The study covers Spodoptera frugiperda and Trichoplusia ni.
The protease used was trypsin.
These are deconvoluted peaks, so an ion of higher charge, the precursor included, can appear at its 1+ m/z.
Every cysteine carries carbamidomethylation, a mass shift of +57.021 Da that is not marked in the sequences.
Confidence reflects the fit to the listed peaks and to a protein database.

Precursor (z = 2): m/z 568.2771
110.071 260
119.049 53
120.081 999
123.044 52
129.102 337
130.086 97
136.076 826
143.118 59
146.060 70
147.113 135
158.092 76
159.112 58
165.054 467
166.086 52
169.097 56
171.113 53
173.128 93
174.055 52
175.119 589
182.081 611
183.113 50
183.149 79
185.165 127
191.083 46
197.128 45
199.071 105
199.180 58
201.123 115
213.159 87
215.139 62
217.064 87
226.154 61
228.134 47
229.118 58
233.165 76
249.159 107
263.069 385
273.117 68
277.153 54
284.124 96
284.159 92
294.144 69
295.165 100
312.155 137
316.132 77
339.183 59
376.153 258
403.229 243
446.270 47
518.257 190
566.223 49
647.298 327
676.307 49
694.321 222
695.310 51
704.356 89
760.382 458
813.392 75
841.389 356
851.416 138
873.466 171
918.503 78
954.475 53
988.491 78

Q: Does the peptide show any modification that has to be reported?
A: No, there is none to report.

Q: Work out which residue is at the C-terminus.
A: Tyrosine (Y).

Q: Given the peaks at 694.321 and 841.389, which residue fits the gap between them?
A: Between the peaks lies a gap of 147.068, matching phenylalanine (F), for which the residue mass is 147.068.

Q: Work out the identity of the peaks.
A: 120.081 (immonium F), 136.076 (immonium Y), 182.081 (y1), 226.154 (b2), 277.153 (y2-H2O), 295.165 (y2), 316.132 (PMS internal), 339.183 (b3-H2O), 566.223 (PMSSY internal), 676.307 (b6-H2O), 694.321 (b6), 813.392 (a7), 841.389 (b7), 954.475 (b8)

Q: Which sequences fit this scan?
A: {"KPMSSYFLY": "very high, 98%"}

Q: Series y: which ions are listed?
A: y1 and y2.

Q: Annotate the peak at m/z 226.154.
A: At m/z 226.154: b2, corresponding to the first 2 residues (KP), charge 1+.

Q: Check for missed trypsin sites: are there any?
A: It has none.